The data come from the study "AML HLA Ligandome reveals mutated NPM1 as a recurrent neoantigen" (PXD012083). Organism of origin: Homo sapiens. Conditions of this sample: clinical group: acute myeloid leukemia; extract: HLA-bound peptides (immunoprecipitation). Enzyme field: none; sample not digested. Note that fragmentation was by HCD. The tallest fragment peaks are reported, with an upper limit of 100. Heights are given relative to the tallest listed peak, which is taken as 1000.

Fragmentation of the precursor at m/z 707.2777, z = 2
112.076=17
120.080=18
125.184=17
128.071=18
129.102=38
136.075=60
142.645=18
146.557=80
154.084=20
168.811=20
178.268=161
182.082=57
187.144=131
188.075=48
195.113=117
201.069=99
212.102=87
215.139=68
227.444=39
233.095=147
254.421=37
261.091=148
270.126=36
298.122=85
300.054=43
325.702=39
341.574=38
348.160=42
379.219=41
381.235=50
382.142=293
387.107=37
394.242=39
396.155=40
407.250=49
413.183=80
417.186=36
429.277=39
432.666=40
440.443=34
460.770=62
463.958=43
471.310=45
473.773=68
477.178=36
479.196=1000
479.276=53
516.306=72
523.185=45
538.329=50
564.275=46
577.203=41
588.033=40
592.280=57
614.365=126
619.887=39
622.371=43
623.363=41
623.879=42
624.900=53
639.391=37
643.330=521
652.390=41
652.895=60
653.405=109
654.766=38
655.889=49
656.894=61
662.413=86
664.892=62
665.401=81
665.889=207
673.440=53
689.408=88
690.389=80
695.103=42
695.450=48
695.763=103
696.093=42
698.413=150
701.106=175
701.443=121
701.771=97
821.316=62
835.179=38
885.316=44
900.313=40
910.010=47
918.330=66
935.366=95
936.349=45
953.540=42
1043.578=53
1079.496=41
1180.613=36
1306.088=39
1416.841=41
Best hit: MEFDPNSNPPCY
Match confidence: 99%
PTMs: none
Calculated mass: 1412.5377 Da
Precursor error: +2.2 ppm
Share of listed intensity explained: 27%
Protein match: DNA-directed RNA polymerase II subunit RPB7 (POLR2G, P62487)
Position in protein: 117-128
What each peak is: 120.080: F immonium, 136.075: Y immonium, 182.082: y1, 233.095: a2, 261.091: b2, 298.122: internal PPC, 382.142: y3, 479.196: y4, 523.185: b4, 821.316: b7, 918.330: b8-NH3, 935.366: b8